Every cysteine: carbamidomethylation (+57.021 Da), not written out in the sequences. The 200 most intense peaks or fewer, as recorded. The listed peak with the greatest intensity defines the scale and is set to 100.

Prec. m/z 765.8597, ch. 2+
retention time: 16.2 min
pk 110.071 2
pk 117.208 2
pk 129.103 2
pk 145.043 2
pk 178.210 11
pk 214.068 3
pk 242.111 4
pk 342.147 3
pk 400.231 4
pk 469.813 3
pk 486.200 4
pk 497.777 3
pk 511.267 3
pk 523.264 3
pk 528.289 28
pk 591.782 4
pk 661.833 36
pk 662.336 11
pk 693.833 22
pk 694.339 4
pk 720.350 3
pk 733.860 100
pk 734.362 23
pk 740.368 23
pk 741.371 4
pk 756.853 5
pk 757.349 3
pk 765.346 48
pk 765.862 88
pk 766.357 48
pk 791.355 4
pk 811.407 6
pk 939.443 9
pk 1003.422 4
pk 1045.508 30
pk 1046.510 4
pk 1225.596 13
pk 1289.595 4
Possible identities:
  SGPPM[Oxidation]PHAPDQPGAR, probability 0.99
PTMs: oxidation on M5; Elemental formula: C64H99N21O21S; Calculated monoisotopic mass: 1529.7045 Da; Precursor error: +0.2 ppm; Share of listed intensity explained: 86%; Observed mass: 1529.705 Da; Order not fixed by the main ion series: S1-G2, P4-M5, P6-H7, P9-D10, P12-R15
Ion assignments:
733.860: precursor-CH4SO++
765.862: precursor++
766.357: precursor++ isotope
661.833: y13-CH4SO++
1045.508: y10
528.289: y5
740.368: y7
734.362: precursor-CH4SO++ isotope
693.833: y13++
1225.596: y12-CH4SO
662.336: y13-CH4SO++ isotope
939.443: b10-CH4SO
811.407: y8
756.853: precursor-H2O++
486.200: b5
400.231: y4
741.371: y7 isotope
1003.422: b10
1289.595: y12
1046.510: y10 isotope
242.111: b3
694.339: y13++ isotope
791.355: b8
757.349: precursor-H2O++ isotope
511.267: y5-NH3
342.147: int(PPM[Oxidation])
523.264: y10++
110.071: imm H

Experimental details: Experimental condition: run type: standard; material: synthetic tryptic peptide pool. Acquisition: HCD on Orbitrap Fusion ETD. The peptides are synthetic standards.